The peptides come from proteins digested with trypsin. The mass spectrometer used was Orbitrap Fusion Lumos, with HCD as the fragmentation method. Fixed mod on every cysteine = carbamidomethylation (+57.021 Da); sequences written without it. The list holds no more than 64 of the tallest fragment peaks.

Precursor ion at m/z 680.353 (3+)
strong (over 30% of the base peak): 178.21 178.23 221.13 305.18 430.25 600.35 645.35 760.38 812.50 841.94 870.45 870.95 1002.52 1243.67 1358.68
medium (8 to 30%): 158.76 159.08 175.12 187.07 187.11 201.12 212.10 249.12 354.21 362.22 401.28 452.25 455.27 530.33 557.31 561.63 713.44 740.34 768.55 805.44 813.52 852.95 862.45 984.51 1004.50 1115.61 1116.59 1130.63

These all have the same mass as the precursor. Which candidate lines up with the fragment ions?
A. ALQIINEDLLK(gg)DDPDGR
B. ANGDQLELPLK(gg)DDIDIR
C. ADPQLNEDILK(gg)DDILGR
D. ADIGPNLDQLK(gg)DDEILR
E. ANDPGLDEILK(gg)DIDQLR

Select D (ADIGPNLDQLK(gg)DDEILR). The counts of b and y ions that match are 2 for A, 2 for B, 3 for C, 13 for D and 2 for E.

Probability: 99%
Fragment annotation: [(159.08, "a2"), (175.12, "y1"), (187.07, "b2"), (401.28, "y3"), (530.33, "y4"), (645.35, "y5"), (760.38, "y6"), (841.94, "y13++"), (870.45, "y14++"), (870.95, "y14++ 13C"), (984.51, "y16++"), (1002.52, "y7"), (1115.61, "y8"), (1243.67, "y9"), (1358.68, "y10")]